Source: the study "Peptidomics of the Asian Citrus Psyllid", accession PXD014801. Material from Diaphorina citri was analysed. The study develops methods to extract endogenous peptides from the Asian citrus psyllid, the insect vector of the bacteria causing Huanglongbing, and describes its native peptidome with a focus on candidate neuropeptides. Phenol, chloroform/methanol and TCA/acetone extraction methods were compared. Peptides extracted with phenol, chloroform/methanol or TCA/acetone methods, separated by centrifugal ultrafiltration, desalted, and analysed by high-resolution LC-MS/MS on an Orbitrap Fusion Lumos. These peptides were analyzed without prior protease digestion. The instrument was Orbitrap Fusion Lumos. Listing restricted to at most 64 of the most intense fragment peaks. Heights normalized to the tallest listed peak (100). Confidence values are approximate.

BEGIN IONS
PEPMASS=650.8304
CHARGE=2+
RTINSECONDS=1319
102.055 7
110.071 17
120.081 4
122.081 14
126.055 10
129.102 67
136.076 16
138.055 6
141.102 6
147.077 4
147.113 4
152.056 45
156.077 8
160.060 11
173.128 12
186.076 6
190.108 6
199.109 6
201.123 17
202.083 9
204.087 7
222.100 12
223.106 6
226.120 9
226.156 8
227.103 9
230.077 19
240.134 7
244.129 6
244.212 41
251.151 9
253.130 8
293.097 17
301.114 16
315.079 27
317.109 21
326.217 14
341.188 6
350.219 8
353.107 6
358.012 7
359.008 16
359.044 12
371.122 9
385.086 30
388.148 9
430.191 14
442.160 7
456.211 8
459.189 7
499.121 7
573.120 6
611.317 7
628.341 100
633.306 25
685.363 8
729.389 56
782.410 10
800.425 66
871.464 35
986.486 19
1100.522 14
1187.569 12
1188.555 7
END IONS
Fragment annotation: 628.34 is y5, 729.39 is y6 +T, 800.43 is y7 +A, 871.46 is y8 +A, 986.49 is y9 +D, 1100.52 is y10 +N, 1187.57 is y11 +S, 201.12 is b2 +LS, 430.19 is b4 +ND, 611.32 is y5-NH3, 782.41 is y7-H2O, 173.13 is a2, 226.12 is internal-AAT-H2O, 244.13 is internal-AAT, 301.11 is internal-NDA, 317.11 is internal-SND, 388.15 is internal-SNDA, 102.06 is E immonium
Call: LSNDAATPNRLE
Confidence: 99%
Other possibilities: none
Modified residues: none | Molecular formula: C53H89N17O21 | Calculated monoisotopic mass: 1299.6419 Da | Explained intensity: 42% | Cleavages seen: 7 of 11 | Protein's organism: Diaphorina citri | Precursor neutral mass: 1299.646 Da | Order taken from the database: P8-E12